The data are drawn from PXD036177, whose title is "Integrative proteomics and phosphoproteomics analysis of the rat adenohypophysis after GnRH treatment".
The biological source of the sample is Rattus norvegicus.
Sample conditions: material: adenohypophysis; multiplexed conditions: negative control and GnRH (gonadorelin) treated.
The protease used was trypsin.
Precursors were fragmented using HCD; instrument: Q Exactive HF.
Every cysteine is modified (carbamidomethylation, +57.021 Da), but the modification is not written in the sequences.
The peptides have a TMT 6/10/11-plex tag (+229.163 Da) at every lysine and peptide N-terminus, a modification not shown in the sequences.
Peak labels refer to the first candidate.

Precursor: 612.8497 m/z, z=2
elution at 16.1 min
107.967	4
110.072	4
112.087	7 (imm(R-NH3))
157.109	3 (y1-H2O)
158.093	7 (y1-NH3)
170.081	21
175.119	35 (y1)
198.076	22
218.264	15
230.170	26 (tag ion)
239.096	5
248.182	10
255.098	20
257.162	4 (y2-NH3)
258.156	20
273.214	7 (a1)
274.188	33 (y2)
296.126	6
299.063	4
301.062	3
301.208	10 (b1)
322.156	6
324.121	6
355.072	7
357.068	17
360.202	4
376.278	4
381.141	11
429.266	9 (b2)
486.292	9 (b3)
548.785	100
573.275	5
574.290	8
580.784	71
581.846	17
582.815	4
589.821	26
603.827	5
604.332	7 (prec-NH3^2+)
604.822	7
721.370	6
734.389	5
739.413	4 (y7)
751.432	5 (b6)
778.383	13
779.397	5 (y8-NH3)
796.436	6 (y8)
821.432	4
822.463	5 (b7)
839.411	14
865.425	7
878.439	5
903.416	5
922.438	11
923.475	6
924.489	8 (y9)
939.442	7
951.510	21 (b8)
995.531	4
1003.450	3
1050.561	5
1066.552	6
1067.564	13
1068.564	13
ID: AQGPPAAEVR
Match confidence: 0.99
Molecular formula: C50[13C]4H90N15[15N]O16
Calculated mass: 1223.6825 Da
Intensity explained: 28%
Protein: Ganglioside-induced differentiation-associated protein 1 (Gdap1, D4A5X7)
Location: 80-89
Species: Rattus norvegicus
Order not fixed by the main ion series: P4-A6